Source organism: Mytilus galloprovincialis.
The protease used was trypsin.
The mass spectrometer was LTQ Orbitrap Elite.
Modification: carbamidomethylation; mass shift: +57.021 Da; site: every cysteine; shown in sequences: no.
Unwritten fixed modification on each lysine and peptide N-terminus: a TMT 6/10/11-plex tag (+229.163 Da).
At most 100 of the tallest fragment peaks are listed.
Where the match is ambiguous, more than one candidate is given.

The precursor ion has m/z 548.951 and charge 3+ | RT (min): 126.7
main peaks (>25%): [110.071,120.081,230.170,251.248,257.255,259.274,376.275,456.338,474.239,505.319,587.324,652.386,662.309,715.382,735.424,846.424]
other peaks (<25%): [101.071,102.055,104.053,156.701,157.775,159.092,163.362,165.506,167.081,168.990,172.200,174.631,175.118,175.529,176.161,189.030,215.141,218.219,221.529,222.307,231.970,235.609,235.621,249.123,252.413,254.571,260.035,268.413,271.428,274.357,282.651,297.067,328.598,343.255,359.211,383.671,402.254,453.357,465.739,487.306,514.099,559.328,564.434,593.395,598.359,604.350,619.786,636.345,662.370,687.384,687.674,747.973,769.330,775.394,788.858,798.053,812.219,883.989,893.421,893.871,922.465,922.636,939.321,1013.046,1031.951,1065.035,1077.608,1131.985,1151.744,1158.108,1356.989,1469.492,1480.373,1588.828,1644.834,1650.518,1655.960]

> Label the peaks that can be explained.
101.071 (immonium Q), 102.055 (immonium E), 104.053 (immonium M), 120.081 (immonium F), 230.170 (tag ion), 359.211 (b1), 376.275 (y1), 465.739 (y5^2), 474.239 (b2), 487.306 (y2-18), 505.319 (y2), 559.328 (a3), 587.324 (b3), 652.386 (y3), 687.384 (a4), 715.382 (b4), 735.424 (y4-64), 846.424 (b5), 1644.834 (p)

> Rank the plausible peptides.
EDIQMM(ox)FEK
Est. probability: 98%

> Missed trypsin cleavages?
None.

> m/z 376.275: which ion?
m/z: 376.275 | Ion: y1 | Description: the last residue (K), charge 1+